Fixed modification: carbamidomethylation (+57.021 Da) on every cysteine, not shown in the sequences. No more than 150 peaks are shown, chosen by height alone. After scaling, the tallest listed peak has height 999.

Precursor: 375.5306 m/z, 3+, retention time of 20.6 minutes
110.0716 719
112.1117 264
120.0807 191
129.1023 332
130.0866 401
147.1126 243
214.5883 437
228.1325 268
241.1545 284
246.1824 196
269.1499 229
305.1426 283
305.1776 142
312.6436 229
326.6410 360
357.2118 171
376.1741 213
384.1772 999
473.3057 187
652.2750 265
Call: (+26)-IEDMHVQVK
Confidence: 90%
PTMs: an acetaldehyde adduct on the N-terminus; Calculated mass: 1123.5696 Da; Explained intensity: 77%; Bonds covered: 5 of 8; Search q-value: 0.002
Annotation: 384.1772 [b3] | 110.0716 [H immonium] | 130.0866 [y1-17] | 326.6410 [b5^2] | 129.1023 [y1-18] | 241.1545 [a2] | 228.1325 [VQ internal] | 652.2750 [b5] | 112.1117 [a1] | 147.1126 [y1] | 269.1499 [b2] | 246.1824 [y2] | 473.3057 [y4] | 357.2118 [y3-17]

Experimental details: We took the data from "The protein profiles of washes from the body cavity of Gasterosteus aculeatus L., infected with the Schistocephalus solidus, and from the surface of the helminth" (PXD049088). Organisms in this study: Gasterosteus aculeatus and Schistocephalus solidus. The sample: setting: wild-caught, freshwater lake. The proteins had been digested by trypsin. The peptides were measured on Q Exactive HF-X.